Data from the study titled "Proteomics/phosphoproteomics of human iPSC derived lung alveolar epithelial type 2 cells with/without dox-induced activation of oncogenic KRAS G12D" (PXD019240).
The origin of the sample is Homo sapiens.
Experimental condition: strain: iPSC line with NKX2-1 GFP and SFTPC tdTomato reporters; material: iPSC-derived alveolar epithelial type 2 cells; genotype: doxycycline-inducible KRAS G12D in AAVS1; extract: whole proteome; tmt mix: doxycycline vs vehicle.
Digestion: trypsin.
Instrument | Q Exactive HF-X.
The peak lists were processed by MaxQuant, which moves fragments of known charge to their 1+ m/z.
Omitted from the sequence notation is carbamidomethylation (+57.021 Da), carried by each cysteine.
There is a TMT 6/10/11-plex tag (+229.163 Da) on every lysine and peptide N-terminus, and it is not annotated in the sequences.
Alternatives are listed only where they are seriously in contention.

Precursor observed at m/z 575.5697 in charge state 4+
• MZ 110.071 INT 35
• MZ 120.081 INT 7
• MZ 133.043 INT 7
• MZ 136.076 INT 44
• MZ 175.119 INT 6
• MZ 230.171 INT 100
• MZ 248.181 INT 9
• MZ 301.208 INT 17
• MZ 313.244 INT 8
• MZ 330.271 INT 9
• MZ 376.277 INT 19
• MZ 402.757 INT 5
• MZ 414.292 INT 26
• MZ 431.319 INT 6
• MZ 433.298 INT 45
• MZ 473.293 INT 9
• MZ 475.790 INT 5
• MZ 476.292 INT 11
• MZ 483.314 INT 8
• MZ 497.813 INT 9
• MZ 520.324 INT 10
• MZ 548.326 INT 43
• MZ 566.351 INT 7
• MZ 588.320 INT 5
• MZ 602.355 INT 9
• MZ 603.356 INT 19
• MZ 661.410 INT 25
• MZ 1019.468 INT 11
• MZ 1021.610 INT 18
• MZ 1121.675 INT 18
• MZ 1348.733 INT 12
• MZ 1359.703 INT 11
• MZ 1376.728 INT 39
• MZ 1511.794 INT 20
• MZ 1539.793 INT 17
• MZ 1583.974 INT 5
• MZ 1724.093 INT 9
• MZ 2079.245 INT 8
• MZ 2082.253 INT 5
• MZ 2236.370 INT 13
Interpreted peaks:
376.277: y1+ +K
433.298: y2+ +G
548.326: y3+ +D
661.410: y4+ +I
301.208: b1+ +A
414.292: b2+ +L
1019.468: b7+
1376.728: b8+ +K
1539.793: b9+ +Y
1359.703: b8-NH3+
1348.733: a8+
1511.794: a9+
473.293: int. DK
588.320: int. DDK
133.043: imm(C(cam))
136.076: imm(Y)
230.171: cleaved tag
Top candidate: ALCTNDDKYVIDGK - very high, 99%
Modified residues: only the fixed ones
Monoisotopic mass: 2298.2498 Da
Backbone bonds with an ion: 9 of 13
Protein's organism: Homo sapiens